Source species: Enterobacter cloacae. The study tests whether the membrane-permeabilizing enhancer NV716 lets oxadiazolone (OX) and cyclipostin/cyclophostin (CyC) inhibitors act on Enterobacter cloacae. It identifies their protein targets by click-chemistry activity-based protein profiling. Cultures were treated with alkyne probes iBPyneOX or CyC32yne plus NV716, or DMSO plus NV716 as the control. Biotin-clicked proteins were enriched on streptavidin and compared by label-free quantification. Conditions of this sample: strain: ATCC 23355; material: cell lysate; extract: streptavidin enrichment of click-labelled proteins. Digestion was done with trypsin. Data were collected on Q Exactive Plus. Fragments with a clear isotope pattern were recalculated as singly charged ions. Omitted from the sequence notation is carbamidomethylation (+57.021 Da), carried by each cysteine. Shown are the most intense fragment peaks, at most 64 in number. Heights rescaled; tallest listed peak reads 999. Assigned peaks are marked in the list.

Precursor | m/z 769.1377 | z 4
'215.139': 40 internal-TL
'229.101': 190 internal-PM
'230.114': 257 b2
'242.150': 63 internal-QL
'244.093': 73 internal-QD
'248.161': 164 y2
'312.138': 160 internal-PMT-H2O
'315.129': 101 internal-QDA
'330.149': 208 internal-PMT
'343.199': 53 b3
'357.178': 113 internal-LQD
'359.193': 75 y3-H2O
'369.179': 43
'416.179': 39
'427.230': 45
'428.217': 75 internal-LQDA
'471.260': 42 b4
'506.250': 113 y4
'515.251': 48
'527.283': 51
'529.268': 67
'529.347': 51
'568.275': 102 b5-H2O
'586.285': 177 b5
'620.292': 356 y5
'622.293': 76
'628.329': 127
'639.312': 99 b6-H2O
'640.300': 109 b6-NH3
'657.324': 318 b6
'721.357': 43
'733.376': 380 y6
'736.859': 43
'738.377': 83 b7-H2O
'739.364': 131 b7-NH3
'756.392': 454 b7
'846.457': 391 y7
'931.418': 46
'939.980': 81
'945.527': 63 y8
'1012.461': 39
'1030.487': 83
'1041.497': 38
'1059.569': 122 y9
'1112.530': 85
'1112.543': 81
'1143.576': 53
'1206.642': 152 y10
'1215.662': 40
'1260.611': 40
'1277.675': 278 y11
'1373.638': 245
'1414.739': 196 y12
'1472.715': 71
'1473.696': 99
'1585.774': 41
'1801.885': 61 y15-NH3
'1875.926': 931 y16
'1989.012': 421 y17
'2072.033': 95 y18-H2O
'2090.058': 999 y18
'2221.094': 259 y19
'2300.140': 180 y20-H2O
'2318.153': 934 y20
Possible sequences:
1. TQLQDAVPMTLGQEFHAFNVLLNEETK 0.99
Modifications: none; Monoisotopic mass: 3072.5226 Da; Mass error: -0.3 ppm; Bond coverage: 20 of 26; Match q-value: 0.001; Measured neutral mass: 3072.522 Da; Residues the ladder does not order: T1-Q2, G12-F15, T26-K27